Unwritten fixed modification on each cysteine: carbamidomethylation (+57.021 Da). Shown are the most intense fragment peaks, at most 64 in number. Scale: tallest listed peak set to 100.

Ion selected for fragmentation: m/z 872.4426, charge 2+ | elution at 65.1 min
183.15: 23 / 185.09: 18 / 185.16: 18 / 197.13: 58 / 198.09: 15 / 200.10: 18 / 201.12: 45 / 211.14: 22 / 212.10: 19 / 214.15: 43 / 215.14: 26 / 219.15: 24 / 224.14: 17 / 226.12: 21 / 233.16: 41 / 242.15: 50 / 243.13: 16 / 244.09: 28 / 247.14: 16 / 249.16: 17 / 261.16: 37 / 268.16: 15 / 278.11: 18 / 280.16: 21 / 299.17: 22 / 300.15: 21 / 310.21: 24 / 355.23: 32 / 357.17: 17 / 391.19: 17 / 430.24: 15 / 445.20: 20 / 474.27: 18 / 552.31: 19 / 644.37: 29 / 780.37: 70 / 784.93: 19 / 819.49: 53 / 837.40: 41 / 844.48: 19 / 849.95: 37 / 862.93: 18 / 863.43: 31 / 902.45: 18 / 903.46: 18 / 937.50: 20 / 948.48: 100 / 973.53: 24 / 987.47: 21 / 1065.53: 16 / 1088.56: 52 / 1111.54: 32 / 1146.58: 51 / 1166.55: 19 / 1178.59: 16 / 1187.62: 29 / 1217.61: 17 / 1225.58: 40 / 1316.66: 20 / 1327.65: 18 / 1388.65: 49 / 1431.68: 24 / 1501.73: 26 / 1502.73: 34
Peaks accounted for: [(474.27, "y4"), (644.37, "y6 +GI"), (844.48, "y8 +SI"), (973.53, "y9 +E"), (1088.56, "y10 +D"), (1187.62, "y11 +V"), (1316.66, "y12 +E"), (1431.68, "y13 +D"), (1502.73, "y14 +A"), (242.15, "b3 +AGI"), (224.14, "b3-H2O"), (214.15, "a3"), (863.43, "precursor-H2O++"), (300.15, "int(IAD)"), (357.17, "int(GIAD)")]
Proposed peptides:
1) AGIADEVDESIGIDAIR (0.99)
Precursor mass error: +1.1 ppm
Matched intensity: 24%
Bond coverage: 9 of 16
Protein's organism: Phaeodactylum tricornutum
Specificity: one end was not made by the enzyme
Order not fixed by the main ion series: A1-I3, S10-I11, G12-I13, D14-R17

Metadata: Sample origin: Phaeodactylum tricornutum. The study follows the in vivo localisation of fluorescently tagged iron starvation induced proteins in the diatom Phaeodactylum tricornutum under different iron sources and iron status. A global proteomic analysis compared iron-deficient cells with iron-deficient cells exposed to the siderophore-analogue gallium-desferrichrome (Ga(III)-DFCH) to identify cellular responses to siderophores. Enzyme used for proteolysis: trypsin. Spectra were acquired on Q Exactive Plus.